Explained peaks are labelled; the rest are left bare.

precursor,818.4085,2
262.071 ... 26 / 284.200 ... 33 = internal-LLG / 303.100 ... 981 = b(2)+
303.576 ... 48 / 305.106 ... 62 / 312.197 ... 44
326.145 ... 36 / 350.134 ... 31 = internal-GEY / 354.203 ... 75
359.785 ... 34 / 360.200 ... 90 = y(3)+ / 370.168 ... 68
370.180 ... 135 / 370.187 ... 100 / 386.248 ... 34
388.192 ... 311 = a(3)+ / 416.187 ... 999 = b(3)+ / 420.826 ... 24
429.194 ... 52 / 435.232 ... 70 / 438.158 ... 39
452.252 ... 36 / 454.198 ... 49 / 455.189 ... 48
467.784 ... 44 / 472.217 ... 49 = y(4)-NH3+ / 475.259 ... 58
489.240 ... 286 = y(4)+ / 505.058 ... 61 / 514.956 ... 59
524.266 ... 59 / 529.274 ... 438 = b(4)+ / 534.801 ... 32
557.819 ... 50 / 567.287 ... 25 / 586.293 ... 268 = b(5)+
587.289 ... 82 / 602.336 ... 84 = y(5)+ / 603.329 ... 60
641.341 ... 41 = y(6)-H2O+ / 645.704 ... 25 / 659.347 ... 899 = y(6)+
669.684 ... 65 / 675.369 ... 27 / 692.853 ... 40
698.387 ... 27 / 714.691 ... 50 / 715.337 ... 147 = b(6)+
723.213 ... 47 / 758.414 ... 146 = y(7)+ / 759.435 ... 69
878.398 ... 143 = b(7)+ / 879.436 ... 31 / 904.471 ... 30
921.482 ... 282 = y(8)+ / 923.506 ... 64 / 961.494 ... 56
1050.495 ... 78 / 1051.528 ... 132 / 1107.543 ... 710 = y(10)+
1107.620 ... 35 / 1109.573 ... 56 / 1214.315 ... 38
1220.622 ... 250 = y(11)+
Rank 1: (ac)-MELLGEYVGLEGQR
Chance of being right: 0.99
Modifications: acetylation on the N-terminus
Elemental formula: C71H114N18O24S
Mass error: +3.1 ppm
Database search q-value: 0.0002
Observed mass: 1634.802 Da
Order not fixed by the main ion series: M1-E2, G12-R14

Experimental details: In terms of species, the sample is from Ovis aries. Proteomic profiling of biodegradable small-diameter tissue-engineered vascular grafts explanted from the sheep carotid artery after long-term implantation, to find molecular signatures of graft remodelling or failure. Grafts are compared with intact contralateral carotid arteries from the same animals. Proteins were proteolysed with trypsin. These spectra were measured on timsTOF Pro.